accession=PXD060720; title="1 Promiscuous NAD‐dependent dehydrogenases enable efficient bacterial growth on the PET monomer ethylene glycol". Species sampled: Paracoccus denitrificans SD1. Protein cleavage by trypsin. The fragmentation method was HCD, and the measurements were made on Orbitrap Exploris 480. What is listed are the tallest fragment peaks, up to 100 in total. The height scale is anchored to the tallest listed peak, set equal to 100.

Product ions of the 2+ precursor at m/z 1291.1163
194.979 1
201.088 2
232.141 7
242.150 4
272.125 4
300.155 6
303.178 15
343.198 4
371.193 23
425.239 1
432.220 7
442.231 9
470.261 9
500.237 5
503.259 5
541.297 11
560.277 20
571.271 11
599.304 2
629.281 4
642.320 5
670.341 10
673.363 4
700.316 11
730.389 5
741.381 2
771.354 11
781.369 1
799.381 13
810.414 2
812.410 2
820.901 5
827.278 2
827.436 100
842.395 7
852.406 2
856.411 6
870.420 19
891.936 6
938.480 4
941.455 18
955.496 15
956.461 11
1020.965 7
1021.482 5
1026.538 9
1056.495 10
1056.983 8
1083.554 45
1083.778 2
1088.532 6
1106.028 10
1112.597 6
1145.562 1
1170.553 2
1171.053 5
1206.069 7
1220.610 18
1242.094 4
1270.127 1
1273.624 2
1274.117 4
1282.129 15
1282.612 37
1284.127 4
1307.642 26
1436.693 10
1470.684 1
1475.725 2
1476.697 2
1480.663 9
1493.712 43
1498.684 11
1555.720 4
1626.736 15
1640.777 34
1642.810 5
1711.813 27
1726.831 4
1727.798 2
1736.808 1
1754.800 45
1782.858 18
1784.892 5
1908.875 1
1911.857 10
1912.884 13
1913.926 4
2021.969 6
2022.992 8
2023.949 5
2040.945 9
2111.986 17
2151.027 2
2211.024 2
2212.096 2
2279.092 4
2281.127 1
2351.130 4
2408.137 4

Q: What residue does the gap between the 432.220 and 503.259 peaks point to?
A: Observed 71.039, residue mass 71.037, matched to alanine (A).

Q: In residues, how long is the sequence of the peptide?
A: The peptide is 27 residues long.

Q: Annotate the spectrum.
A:
232.141: y(2)+ +GR
303.178: y(3)+ +A
432.220: y(4)+ +E
503.259: y(5)+ +A
560.277: y(6)+ +G
673.363: y(7)+ +L
730.389: y(8)+ +G
827.436: y(9)+ +P
955.496: y(10)+ +Q
1026.538: y(11)+ +A
1083.554: y(12)+ +G
1220.610: y(13)+ +H
1307.642: y(14)+ +S
1436.693: y(15)+ +E
1493.712: y(16)+ +G
1640.777: y(17)+ +F
820.901: y(17)++
1711.813: y(18)+ +A
856.411: y(18)++
1782.858: y(19)+ +A
891.936: y(19)++
956.461: y(20)++ +E
2040.945: y(21)+ +E
1020.965: y(21)++
2111.986: y(22)+ +A
1056.495: y(22)++
2211.024: y(23)+ +V
1106.028: y(23)++
1170.553: y(24)++ +E
1206.069: y(25)++ +A
242.150: b(3)+ +VAA
371.193: b(4)+ +E
470.261: b(5)+ +V
541.297: b(6)+ +A
670.341: b(7)+ +E
799.381: b(8)+ +E
870.420: b(9)+ +A
941.455: b(10)+ +A
1088.532: b(11)+ +F
1145.562: b(12)+ +G
1498.684: b(15)+ +ESH
1555.720: b(16)+ +G
1626.736: b(17)+ +A
1754.800: b(18)+ +Q
1908.875: b(20)+ +PG
2021.969: b(21)+ +L
2279.092: b(24)+ +GAE
810.414: y(9)-NH3+
938.480: y(10)-NH3+
1475.725: y(16)-H2O+
1476.697: y(16)-NH3+
781.369: b(8)-H2O+
852.406: b(9)-H2O+
1480.663: b(15)-H2O+
1736.808: b(18)-H2O+
343.198: a(4)+
1470.684: a(15)+
1282.129: parent-H2O++
1282.612: parent-NH3++
201.088: int. AE
272.125: int. AAE
300.155: int. AEV
1171.053: y(24)++ isotope

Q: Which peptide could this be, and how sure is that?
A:
* VAAEVAEEAAFGESHGAQPGLGAEAGR (confidence 0.99)

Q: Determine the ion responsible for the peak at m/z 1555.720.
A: Peak at m/z 1555.720, assigned b(16)+: the first 16 residues (VAAEVAEEAAFGESHG), charge 1+.

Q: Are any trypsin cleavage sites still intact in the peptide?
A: Missed sites: 0.

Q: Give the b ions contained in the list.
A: b3, b4, b5, b6, b7, b8, b9, b10, b11, b12, b15, b16, b17, b18, b20, b21 and b24.

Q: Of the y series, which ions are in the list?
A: y2, y3, y4, y5, y6, y7, y8, y9, y10, y11, y12, y13, y14, y15, y16, y17, y18, y19, y20, y21, y22, y23, y24 and y25.